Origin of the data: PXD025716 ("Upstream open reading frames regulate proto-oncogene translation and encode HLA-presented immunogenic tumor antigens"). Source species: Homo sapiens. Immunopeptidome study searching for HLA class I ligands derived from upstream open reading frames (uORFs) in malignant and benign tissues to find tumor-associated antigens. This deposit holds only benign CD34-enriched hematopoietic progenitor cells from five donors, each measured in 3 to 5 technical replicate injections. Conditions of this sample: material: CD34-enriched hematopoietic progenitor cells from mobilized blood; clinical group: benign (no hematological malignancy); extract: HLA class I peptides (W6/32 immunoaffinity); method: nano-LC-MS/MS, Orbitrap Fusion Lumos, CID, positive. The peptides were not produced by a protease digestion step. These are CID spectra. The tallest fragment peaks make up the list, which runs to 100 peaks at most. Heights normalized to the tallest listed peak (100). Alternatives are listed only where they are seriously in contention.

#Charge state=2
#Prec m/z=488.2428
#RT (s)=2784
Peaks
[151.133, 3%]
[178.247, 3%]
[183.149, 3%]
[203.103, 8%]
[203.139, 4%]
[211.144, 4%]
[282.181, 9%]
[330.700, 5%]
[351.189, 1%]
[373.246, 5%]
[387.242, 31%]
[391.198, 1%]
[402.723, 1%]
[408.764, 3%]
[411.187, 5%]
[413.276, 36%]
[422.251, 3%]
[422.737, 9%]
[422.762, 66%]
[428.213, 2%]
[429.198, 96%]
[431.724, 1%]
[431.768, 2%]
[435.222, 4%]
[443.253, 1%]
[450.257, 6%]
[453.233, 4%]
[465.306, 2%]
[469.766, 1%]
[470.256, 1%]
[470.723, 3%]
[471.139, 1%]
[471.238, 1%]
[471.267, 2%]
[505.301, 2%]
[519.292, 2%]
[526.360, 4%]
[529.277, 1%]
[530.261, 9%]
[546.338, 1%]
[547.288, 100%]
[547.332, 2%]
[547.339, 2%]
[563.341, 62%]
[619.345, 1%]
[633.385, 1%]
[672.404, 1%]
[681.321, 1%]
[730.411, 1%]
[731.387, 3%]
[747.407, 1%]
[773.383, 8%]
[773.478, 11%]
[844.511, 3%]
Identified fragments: 547.288 = b5; 429.198 = y4; 530.261 = b5-NH3; 773.383 = b7; 203.103 = y2; 411.187 = y4-H2O; 519.292 = a5; 681.321 = y7-H2O; 391.198 = b3; 529.277 = b5-H2O
Hits:
#1 YLNGVPEPS: high
Mods: none
Formula: C44H66N10O15
Precursor error: +0.1 ppm
Intensity explained: 43%
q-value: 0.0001
Organism: Homo sapiens
Neutral mass: 974.471 Da
Stretches of unproven order: Y1-N3, G4-V5, P6-E7, P8-S9
Likely co-fragmented peptide: RGHVLPLAL [z=2] - 203.139 = y2; 351.189 = b3; 413.276 = y4; 450.257 = b4; 526.360 = y5; 563.341 = b5; 773.478 = b7; 844.511 = b8